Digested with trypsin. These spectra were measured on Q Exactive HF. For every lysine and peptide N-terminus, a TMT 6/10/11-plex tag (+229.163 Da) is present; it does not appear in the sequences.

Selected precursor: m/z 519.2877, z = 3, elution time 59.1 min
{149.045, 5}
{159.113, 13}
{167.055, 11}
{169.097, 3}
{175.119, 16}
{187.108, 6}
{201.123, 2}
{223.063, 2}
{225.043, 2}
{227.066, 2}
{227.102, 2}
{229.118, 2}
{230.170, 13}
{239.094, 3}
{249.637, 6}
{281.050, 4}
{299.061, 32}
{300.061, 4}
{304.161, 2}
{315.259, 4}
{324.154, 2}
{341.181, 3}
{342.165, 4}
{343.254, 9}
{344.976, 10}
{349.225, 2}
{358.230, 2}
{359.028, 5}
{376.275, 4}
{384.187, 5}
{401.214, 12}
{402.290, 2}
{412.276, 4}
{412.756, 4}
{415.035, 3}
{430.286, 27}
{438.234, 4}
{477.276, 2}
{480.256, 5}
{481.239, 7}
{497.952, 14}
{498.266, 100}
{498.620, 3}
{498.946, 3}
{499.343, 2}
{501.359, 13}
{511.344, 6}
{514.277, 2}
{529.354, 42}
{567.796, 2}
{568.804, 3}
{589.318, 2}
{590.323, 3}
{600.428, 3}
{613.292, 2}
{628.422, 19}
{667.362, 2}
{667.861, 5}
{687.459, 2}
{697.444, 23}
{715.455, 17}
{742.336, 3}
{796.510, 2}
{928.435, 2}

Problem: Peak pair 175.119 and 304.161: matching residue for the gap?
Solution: Measured gap 129.042 versus residue mass 129.043: a match to glutamate (E).

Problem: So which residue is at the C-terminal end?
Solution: Arginine, R.

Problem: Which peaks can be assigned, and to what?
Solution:
- y1, 175.119
- y2, 304.161
- y3, 401.214
- y4, 498.266
- y4++, 249.637
- y5, 613.292
- y6, 742.336
- y8, 928.435
- b1, 343.254
- b2, 430.286
- b3, 529.354
- b4, 628.422
- b5, 715.455
- y3-NH3, 384.187
- y4-H2O, 480.256
- y4-NH3, 481.239
- b2-H2O, 412.276
- b3-H2O, 511.344
- b5-H2O, 697.444
- b6-H2O, 796.510
- a1, 315.259
- a2, 402.290
- a3, 501.359
- a4, 600.428
- a5, 687.459
- internal SV-CO, 159.113
- internal SV-H2O, 169.097
- internal SV, 187.108
- internal VE-CO, 201.123
- internal PE, 227.102
- internal VE, 229.118
- internal PPE, 324.154
- intact tag, 230.170

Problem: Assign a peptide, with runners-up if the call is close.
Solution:
1) LSVVSVEDPPER (0.99)

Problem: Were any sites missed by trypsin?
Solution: None were missed.

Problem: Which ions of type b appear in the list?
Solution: b1, b2, b3, b4 and b5.